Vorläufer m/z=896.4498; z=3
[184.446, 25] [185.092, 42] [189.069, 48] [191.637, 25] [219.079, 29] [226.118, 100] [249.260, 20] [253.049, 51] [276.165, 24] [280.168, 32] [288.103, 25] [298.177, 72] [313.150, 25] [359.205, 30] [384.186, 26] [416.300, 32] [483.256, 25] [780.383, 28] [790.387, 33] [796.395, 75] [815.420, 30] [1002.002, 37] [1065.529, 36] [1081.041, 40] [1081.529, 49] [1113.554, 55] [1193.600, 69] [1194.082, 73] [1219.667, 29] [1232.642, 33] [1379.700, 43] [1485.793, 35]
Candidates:
1. GMIPQSAVDTAMASTLANFYSDLRK 90%
Modifications: none; Elemental formula: C116H187N31O38S2; Mass error: +6.7 ppm; Share of listed intensity explained: 28%; Cleavages seen: 7 of 24; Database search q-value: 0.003; Neutral mass: 2686.328 Da; Order not shown by the fragments: G1-M2, P4-Q5, S6-A7, V8-M12, A13-L16, A17-D22, L23-K25
Annotation:
- 1193.600: y22^2
- 1113.554: y9
- 189.069: b2
- 1081.041: y20^2
- 1002.002: y18^2
- 1485.793: y13
- 416.300: y3
- 483.256: int(PQSAV)
- 313.150: int(PQS)

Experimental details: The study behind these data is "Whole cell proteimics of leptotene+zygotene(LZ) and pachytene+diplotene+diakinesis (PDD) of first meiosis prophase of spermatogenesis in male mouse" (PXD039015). Sample from Mus musculus. Cleaved with trypsin. The mass spectrometer used was Q Exactive Plus, with HCD as the fragmentation method.